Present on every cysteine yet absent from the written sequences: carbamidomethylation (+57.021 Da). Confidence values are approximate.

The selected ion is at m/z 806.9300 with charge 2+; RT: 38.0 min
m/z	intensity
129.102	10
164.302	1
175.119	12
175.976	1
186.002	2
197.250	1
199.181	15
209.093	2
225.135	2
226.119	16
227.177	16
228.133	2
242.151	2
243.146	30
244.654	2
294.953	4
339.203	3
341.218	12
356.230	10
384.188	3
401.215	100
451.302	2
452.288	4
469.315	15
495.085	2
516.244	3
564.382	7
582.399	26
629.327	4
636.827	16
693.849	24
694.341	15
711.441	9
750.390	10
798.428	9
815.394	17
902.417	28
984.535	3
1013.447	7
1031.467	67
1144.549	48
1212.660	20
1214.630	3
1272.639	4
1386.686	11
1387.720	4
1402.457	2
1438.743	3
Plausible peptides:
1. ILNKIESGELDPER - firm
Cleavages seen: 11 of 13; Organism: Homo sapiens
Peaks accounted for: y1 (175.119) | y3 (401.215) | y4 (516.244) | y5 (629.327) | y7 (815.394) | y8 (902.417) | y9 (1031.467) | y10 (1144.549) | y11 (1272.639) | y11(2+) (636.827) | y12 (1386.686) | y12(2+) (693.849) | y13(2+) (750.390) | b2 (227.177) | b3 (341.218) | b4 (469.315) | b5 (582.399) | b6 (711.441) | b9 (984.535) | b11 (1212.660) | b13 (1438.743) | y3-NH3 (384.188) | y9-H2O (1013.447) | b4-H2O (451.302) | b4-NH3 (452.288) | b5-H2O (564.382) | a2 (199.181) | p-NH3(2+) (798.428) | int. LN (228.133) | int. NK (243.146) | int. LNK (356.230)

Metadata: organism=Homo sapiens. Cleaved with trypsin. Fragmentation mode: HCD.